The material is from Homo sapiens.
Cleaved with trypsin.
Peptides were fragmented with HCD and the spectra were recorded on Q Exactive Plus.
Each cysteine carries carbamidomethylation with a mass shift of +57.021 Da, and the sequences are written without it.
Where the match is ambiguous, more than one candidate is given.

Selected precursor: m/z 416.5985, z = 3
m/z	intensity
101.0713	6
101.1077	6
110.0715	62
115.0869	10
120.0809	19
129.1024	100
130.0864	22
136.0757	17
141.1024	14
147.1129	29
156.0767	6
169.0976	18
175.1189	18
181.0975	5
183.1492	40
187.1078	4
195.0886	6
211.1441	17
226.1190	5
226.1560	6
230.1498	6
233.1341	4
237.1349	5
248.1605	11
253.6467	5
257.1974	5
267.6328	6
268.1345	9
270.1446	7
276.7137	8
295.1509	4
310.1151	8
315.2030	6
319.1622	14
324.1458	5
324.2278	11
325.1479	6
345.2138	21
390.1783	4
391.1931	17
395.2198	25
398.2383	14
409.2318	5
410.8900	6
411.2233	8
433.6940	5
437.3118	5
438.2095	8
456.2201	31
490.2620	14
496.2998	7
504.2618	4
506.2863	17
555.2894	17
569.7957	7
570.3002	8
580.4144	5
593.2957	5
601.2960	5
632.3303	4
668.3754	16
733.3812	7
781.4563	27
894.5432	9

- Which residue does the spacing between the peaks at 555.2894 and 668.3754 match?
  The interval measures 113.0860 and matches leucine or isoleucine (L/I), residue mass 113.0841.

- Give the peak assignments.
  y1 = 147.1129, y3 = 319.1622, y4 = 456.2201, y5 = 555.2894, y6 = 668.3754, y7 = 781.4563, y8 = 894.5432, y9++ = 496.2998, b2 = 257.1974, b2++ = 129.1024, b5 = 580.4144, y1-NH3 = 130.0864, y4-H2O = 438.2095, a1 = 101.1077, int PI-CO = 183.1492, int HG = 195.0886, int PI = 211.1441, int KP = 226.1560, int VH = 237.1349, int HGD = 310.1151, int PIL = 324.2278, int PILL = 437.3118, Imm-H = 110.0715

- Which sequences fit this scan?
  KKPILLVHGDK (very high)

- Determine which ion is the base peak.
  That peak, m/z 129.1024, is b2++: the first 2 residues (KK), charge 2+.

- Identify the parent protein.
  Tyrosyl-DNA phosphodiesterase 1 (TDP1, Q9NUW8), residues 221 to 231.

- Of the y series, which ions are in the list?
  y1, y3, y4, y5, y6, y7, y8 and y9.